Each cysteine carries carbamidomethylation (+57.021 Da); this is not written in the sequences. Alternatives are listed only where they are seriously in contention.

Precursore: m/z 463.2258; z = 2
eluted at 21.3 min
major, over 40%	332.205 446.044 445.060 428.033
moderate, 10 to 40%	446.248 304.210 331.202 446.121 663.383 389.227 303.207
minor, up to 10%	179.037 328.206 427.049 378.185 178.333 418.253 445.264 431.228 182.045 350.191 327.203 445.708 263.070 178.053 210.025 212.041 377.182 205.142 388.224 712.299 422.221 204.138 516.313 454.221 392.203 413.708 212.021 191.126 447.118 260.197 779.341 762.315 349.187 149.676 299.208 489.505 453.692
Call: DM(ox)FNAAIK
Confidence in the match: good
Calculated monoisotopic mass: 924.4375 Da | Precursor mass error: -0.5 ppm | Explained intensity: 5% | Protein match: Phosphoribosylformylglycinamidine synthase subunit PurQ (purQ, P65904) | Protein's organism: Staphylococcus aureus | Stretches of unproven order: D1-M2, N4-A6
Fragment ions:
* 260.197 = y2
* 263.070 = b2
* 431.228 = prec-CH4SO++
* 454.221 = prec-H2O++
* 516.313 = y5
* 663.383 = y6
* 762.315 = b7-NH3
* 779.341 = b7

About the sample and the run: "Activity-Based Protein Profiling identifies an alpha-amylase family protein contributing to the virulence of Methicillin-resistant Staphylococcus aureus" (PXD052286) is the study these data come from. The sample is from Staphylococcus aureus. Experimental condition: strain: USA300 JE2; material: cells; medium: tryptic soy agar with 100 mM MgCl2; time: 24 h growth; extract: streptavidin enrichment of probe-labelled proteins. Digestion: trypsin. MS instrument: LTQ Orbitrap | fragmentation: CID.